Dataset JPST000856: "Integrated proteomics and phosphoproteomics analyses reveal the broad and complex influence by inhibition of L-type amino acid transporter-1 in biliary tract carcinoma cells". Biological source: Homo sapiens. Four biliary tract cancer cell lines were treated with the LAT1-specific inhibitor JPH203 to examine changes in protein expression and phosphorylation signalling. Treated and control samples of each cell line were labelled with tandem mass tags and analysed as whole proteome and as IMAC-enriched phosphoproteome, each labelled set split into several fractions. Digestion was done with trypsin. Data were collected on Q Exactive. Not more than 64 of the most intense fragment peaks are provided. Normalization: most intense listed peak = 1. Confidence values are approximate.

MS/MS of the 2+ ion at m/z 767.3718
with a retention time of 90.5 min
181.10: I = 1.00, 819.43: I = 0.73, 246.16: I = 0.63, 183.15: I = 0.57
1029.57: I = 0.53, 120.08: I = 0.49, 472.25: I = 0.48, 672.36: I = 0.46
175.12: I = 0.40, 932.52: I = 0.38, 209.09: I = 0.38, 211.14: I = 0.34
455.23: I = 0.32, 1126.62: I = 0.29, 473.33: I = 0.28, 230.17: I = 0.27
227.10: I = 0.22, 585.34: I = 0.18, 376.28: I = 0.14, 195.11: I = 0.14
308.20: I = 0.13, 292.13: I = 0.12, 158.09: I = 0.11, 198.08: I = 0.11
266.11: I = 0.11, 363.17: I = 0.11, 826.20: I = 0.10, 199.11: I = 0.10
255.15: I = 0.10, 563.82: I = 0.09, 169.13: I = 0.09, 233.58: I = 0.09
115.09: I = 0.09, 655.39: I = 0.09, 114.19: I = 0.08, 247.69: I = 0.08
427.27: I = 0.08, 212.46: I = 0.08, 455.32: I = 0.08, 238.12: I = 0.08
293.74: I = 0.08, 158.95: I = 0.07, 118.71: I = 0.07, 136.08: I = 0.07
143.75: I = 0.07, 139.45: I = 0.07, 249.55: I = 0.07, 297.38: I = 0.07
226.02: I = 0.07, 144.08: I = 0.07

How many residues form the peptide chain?
The peptide is 13 residues long.

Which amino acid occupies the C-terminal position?
R, arginine.

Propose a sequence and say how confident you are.
- [Acetyl]-SPT[Phospho]PPLFSLPEAR 95%

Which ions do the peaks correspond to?
175.12 y1, 246.16 y2, 472.25 y4, 585.34 y5, 672.36 y6, 819.43 y7, 932.52 y8, 1029.57 y9, 1126.62 y10, 563.82 y10^2, 227.10 b2, 158.09 y1-17, 455.23 y4-17, 209.09 b2-18, 199.11 a2, 183.15 internal-PL-28, 195.11 internal-PP, 211.14 internal-PL, 308.20 internal-PPL, 120.08 imm. F

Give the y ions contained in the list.
y1, y2, y4, y5, y6, y7, y8, y9 and y10.

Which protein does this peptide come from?
THO complex subunit 1 (THOC1, Q96FV9), residues 2 to 14.